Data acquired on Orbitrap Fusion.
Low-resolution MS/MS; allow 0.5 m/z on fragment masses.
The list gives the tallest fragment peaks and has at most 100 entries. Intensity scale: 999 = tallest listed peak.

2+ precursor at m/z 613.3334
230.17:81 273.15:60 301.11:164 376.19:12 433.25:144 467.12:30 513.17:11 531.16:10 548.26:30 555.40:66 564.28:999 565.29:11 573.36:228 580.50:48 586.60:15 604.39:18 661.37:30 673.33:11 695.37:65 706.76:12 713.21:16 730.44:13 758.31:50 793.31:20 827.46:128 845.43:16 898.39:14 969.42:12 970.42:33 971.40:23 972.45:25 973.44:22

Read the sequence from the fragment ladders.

From precursor m/z 613.3334 and charge 2+, the neutral mass comes to 1224.652 Da.

The y ladder begins at 19.018 (water plus a proton) and is read from the C-terminus:
y1 376.19: +357.17 = K(+229.16)
y2 433.25: +57.06 = G
y3 548.26: +115.01 = D
y4 661.37: +113.11 = L/I
MH+ minus the last y ion: 564.29 = a gap, not read here

The b series is read from the N-terminus and starts from a proton (1.007):
b1 301.11: +300.10 = A with the terminal +229.16
b(n) 793.31: +492.20 = a gap, not read here
MH+ minus water minus the last b ion: 414.34 = a gap that fits G + K(+229.16) (order open)

Given the precursor mass, the b ion at 301.11 and the y ion at 661.37 break bonds that are 264.19 apart: a gap that fits T + Y (order open)

Putting the steps together: [TMT6plex]-A[gap 264.19]LDGK[TMT6plex]. This is not a full sequence. L is written for L/I.

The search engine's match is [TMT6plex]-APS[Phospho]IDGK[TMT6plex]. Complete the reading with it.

PS[Phospho] accounts for the 264.19 gap (calc. 264.051).
The peptide's calculated mass is 1224.652 Da.

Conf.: 0.95
Annotated peaks:
273.15 a1
301.11 b1
376.19 y1
433.25 y2
467.12 b3-H3PO4
548.26 y3
564.28 prec-H3PO4^2+
580.50 b4-H3PO4
661.37 y4
695.37 b5-H3PO4
730.44 y5-H3PO4
793.31 b5
827.46 y6-H3PO4